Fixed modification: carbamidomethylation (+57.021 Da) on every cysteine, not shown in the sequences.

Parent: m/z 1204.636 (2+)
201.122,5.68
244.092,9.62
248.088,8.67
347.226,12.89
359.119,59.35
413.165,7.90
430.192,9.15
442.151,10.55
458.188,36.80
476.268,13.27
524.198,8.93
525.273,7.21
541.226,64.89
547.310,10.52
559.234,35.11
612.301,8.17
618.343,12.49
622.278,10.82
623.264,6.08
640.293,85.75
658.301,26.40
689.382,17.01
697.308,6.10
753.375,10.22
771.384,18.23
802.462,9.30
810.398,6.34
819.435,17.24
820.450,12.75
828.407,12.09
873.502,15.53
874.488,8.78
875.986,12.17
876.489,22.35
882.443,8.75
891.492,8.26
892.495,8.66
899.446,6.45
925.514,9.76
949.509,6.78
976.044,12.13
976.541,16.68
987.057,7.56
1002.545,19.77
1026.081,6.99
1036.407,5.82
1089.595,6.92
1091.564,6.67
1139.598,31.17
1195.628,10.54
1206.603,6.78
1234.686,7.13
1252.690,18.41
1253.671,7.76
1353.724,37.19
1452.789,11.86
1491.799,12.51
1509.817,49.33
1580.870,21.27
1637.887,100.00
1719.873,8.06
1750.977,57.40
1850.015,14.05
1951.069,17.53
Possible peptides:
1) DDQVTVIGAGVTLHEALAAAESLK | 0.99
Modifications: none; Formula: C104H174N28O37; Bond coverage: 20 of 23; Neutral mass: 2407.257 Da
Marked peaks: 1637.887 -> y17, 640.293 -> b6-H2O, 541.226 -> b5-H2O, 359.119 -> b3, 1750.977 -> y18, 1509.817 -> y15, 1353.724 -> y13, 458.188 -> b4, 559.234 -> b5, 1139.598 -> y11, 658.301 -> b6, 876.489 -> y18++ isotope, 1580.870 -> y16, 1002.545 -> y10, 1252.690 -> y12, 771.384 -> b7, 1951.069 -> y20, 819.435 -> y17++, 689.382 -> y7, 976.541 -> y20++ isotope, 873.502 -> y9, 1850.015 -> y19, 476.268 -> y4, 347.226 -> y3, 1491.799 -> y15-H2O, 618.343 -> y6, 875.986 -> y18++, 976.044 -> y20++, 828.407 -> b8, 1452.789 -> y14, 1195.628 -> precursor-H2O++, 547.310 -> y5, 753.375 -> b7-H2O, 925.514 -> y19++, 244.092 -> internal DQ, 802.462 -> y8, 430.192 -> a4, 1719.873 -> b17, 1234.686 -> y12-H2O, 1089.595 -> y22++, 899.446 -> b9, 810.398 -> b8-H2O, 201.122 -> internal VT

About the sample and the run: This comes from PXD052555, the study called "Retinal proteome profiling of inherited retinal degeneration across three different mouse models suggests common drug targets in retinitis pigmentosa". This one is from Mus musculus. The sample: material: retina; genotype: Pde6b rd10 homozygous; health: retinitis pigmentosa model; time: postnatal day 38; setting: dark rearing to postnatal day 28, then cyclic light rearing for 9 days; sex: male. The protein sample was treated with trypsin for digestion. Run on Q Exactive, fragmented with HCD.